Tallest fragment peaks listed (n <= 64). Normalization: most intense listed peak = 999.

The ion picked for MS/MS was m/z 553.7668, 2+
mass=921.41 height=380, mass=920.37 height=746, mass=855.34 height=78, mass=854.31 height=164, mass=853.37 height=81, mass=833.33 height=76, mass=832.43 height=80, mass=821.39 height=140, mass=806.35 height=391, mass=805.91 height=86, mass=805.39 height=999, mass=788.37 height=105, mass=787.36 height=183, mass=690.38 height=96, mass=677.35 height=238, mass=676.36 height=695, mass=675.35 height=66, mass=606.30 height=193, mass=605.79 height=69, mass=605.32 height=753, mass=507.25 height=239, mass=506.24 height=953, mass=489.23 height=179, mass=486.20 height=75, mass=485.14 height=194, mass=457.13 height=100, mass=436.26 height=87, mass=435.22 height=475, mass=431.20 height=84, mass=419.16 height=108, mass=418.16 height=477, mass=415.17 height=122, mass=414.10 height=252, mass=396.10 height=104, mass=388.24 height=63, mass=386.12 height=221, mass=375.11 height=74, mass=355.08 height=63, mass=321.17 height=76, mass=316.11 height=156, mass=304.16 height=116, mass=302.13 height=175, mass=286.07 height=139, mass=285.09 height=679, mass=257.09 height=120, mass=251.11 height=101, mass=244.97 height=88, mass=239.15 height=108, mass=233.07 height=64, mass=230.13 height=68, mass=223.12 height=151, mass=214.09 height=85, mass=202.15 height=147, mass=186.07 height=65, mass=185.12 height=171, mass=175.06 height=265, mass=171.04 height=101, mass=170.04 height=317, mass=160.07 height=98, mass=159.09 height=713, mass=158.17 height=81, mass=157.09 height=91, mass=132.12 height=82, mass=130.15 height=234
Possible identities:
- WDEAVAPYR | 99%
Calculated mass: 1105.5193 Da; Precursor mass error: -0.2 ppm; Explained intensity: 52%; Backbone bonds with an ion: 7 of 8; Source protein: TPR repeat (Tery_1499, Q115N9); Location: 420-428; Measured neutral mass: 1105.519 Da
Fragment annotation: 175.06 [y1] | 435.22 [y3] | 506.24 [y4] | 605.32 [y5] | 676.36 [y6] | 805.39 [y7] | 920.37 [y8] | 302.13 [b2] | 431.20 [b3] | 157.09 [y1-H2O] | 321.17 [y2-NH3] | 418.16 [y3-NH3] | 489.23 [y4-NH3] | 787.36 [y7-H2O] | 419.16 [y3-NH3 M+1] | 436.26 [y3 M+1] | 507.25 [y4 M+1] | 677.35 [y6 M+1] | 921.41 [y8 M+1]

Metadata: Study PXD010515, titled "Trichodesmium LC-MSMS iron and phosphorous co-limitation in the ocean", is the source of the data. In terms of species, the sample is from Trichodesmium erythraeum IMS101. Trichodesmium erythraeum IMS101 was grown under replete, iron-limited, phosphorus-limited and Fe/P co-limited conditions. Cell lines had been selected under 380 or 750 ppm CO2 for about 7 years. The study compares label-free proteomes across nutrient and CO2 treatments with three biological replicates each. Conditions of this sample: strain: IMS101. Peptides were produced with trypsin as the protease. The mass spectrometer used for acquisition was Orbitrap Fusion. Fragment masses are of low resolution, good to about 0.5 m/z.